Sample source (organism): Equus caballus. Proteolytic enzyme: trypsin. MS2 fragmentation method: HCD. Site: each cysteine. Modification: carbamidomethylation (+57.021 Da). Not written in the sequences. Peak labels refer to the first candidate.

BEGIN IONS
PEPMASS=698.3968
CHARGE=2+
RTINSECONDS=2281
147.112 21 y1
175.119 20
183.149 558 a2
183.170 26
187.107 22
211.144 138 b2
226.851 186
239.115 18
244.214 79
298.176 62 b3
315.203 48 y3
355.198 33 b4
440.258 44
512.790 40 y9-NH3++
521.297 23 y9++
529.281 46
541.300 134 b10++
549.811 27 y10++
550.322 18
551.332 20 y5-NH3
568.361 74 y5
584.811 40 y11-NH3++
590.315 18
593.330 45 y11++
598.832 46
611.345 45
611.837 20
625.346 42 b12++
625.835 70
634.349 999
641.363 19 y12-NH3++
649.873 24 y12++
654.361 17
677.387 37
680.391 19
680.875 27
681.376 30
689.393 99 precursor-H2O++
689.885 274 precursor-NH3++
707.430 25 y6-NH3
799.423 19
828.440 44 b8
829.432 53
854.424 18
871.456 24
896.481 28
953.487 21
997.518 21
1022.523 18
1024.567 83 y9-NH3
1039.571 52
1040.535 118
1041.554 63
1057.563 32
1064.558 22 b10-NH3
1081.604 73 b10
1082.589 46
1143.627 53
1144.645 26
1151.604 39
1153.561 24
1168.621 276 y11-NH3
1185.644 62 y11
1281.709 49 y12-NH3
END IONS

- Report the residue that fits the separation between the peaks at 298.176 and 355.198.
  Gap: 57.022 | Match: glycine (G) | Residue mass: 57.021

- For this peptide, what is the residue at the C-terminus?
  Lysine (K).

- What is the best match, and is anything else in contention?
  PISGPGYRPRPAK
Confidence: near certain, 99%